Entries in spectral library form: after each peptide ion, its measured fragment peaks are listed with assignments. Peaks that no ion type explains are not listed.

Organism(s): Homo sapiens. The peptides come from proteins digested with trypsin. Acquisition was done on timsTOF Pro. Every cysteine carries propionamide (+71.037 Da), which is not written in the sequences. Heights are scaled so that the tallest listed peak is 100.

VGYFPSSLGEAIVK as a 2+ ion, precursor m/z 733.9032
mass=320.162 | y=35 | ion=b3
mass=371.193 | y=3 | ion=internal LGEA
mass=430.303 | y=5 | ion=y4
mass=439.235 | y=31 | ion=a4
mass=467.232 | y=6 | ion=b4
mass=491.788 | y=3 | ion=y10-H2O++
mass=500.789 | y=32 | ion=y10++
mass=571.273 | y=4 | ion=internal PSSLGE
mass=574.323 | y=22 | ion=y11++
mass=616.366 | y=15 | ion=y6
mass=729.450 | y=8 | ion=y7
mass=816.489 | y=12 | ion=y8
mass=885.508 | y=2 | ion=y9-H2O
mass=903.507 | y=18 | ion=y9
mass=982.547 | y=3 | ion=y10-H2O
mass=1000.566 | y=100 | ion=y10
mass=1147.638 | y=15 | ion=y11
mass=1221.608 | y=2 | ion=b12
Match confidence: high, 99%

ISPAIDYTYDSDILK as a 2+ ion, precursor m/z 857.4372
mass=256.128 | y=7 | ion=internal SPA
mass=280.168 | y=12 | ion=b3-H2O
mass=298.175 | y=12 | ion=b3
mass=369.215 | y=11 | ion=b4
mass=397.208 | y=10 | ion=internal PAID
mass=482.299 | y=16 | ion=b5
mass=560.270 | y=7 | ion=internal PAIDY
mass=575.341 | y=14 | ion=y5
mass=597.323 | y=7 | ion=b6
mass=690.368 | y=10 | ion=y6
mass=748.369 | y=8 | ion=y13-H2O++
mass=757.375 | y=100 | ion=y13++
mass=800.891 | y=12 | ion=y14++
mass=848.421 | y=6 | ion=precursor-H2O++
mass=853.429 | y=9 | ion=y7
mass=954.474 | y=20 | ion=y8
mass=1117.533 | y=22 | ion=y9
mass=1232.565 | y=30 | ion=y10
mass=1345.647 | y=11 | ion=y11
Match confidence: high, 99%

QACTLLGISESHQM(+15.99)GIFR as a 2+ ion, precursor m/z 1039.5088
mass=458.173 | y=10 | ion=b4-NH3
mass=475.193 | y=7 | ion=b4
mass=492.293 | y=10 | ion=y4
mass=560.282 | y=9 | ion=a5
mass=570.270 | y=11 | ion=b5-H2O
mass=588.278 | y=16 | ion=b5
mass=683.357 | y=17 | ion=b6-H2O
mass=684.343 | y=11 | ion=b6-NH3
mass=701.371 | y=16 | ion=b6
mass=730.386 | y=8 | ion=a7
mass=741.363 | y=17 | ion=b7-NH3
mass=758.384 | y=14 | ion=b7
mass=767.384 | y=17 | ion=y6
mass=852.924 | y=7 | ion=y15++
mass=853.445 | y=7 | ion=b8-H2O
mass=871.463 | y=30 | ion=b8
mass=904.431 | y=11 | ion=y7
mass=991.486 | y=6 | ion=y8
mass=1007.512 | y=31 | ion=precursor-CH4SO++
mass=1030.513 | y=10 | ion=precursor-H2O++
mass=1030.997 | y=100 | ion=precursor-NH3++
mass=1207.545 | y=29 | ion=y10
mass=1377.653 | y=19 | ion=y12
Match confidence: high, 99%